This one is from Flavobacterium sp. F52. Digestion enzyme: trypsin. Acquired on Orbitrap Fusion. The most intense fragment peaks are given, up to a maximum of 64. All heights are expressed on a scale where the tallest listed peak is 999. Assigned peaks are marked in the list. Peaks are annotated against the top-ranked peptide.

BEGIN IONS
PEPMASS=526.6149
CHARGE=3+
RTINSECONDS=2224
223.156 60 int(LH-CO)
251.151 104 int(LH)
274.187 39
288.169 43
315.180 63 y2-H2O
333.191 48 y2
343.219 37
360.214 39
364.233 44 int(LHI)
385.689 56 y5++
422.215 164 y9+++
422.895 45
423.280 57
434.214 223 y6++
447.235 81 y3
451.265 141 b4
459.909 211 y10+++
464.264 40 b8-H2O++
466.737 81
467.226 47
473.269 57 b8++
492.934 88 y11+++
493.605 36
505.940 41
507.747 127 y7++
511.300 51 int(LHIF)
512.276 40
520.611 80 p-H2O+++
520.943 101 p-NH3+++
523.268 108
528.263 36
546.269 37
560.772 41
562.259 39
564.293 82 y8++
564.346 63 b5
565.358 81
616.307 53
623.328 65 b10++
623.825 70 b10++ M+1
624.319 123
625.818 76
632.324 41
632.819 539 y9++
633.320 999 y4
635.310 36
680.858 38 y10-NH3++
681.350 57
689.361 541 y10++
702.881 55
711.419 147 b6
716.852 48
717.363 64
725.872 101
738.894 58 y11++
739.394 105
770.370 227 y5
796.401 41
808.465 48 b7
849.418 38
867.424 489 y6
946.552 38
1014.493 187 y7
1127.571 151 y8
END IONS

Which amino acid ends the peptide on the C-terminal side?
K, lysine.

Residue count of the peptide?
12 amino acid residues.

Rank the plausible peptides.
1. TVLHIFPHWNWK (prob. 99%)